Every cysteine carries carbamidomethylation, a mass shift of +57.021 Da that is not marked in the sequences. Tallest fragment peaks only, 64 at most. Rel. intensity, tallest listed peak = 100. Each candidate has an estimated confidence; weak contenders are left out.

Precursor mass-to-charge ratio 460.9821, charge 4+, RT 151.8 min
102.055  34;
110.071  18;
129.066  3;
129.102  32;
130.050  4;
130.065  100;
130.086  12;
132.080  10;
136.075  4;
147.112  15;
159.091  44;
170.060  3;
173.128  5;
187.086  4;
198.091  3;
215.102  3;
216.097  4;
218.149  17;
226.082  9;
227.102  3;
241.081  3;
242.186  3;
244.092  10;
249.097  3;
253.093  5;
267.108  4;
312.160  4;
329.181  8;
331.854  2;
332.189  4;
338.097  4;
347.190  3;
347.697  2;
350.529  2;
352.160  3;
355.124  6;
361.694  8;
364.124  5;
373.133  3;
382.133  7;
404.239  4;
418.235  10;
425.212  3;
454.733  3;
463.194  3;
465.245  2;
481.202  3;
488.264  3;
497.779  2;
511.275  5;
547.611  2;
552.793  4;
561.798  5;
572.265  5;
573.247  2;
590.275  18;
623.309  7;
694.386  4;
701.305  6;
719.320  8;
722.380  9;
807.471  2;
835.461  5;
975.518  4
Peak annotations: 147.11 y1 | 218.15 y2 | 347.19 y3 | 590.28 y5 | 719.32 y6 | 242.19 b2 | 623.31 b5 | 312.16 b5++ | 722.38 b6 | 361.69 b6++ | 835.46 b7 | 418.24 b7++ | 511.28 b8++ | 561.80 b9++ | 129.10 y1-H2O | 130.09 y1-NH3 | 329.18 y3-H2O | 572.27 y5-H2O | 573.25 y5-NH3 | 701.31 y6-H2O | 552.79 b9-H2O++ | 694.39 a6 | 807.47 a7 | 215.10 internal DV | 216.10 internal EN-CO | 226.08 internal EN-H2O | 244.09 internal EN | 249.10 internal EH-H2O | 253.09 internal HD | 267.11 internal EH | 352.16 internal HDV | 355.12 internal EEN-H2O | 364.12 internal EHD-H2O | 373.13 internal EEN | 382.13 internal EHD | 465.25 internal HDVI | 481.20 internal EHDV | 102.06 Imm-E | 110.07 Imm-H | 159.09 Imm-W
What it could be:
#1 LKEHDVIWTEENEAK (very strong)
Molecular formula: C81H125N21O28; Monoisotopic mass: 1839.9003 Da; Matched intensity: 66%; Cleavages seen: 10 of 14; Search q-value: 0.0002; Order not fixed by the main ion series: L1-K2, E3-D5, E11-N12

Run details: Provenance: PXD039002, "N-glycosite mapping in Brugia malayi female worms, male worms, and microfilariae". The sample material stems from Brugia malayi. Sample conditions: material: whole worms; time: adult male; treatment: PNGase F deglycosylation in 18O water; extract: total tryptic peptides (no enrichment). Enzyme: trypsin. Acquisition instrument: Q Exactive.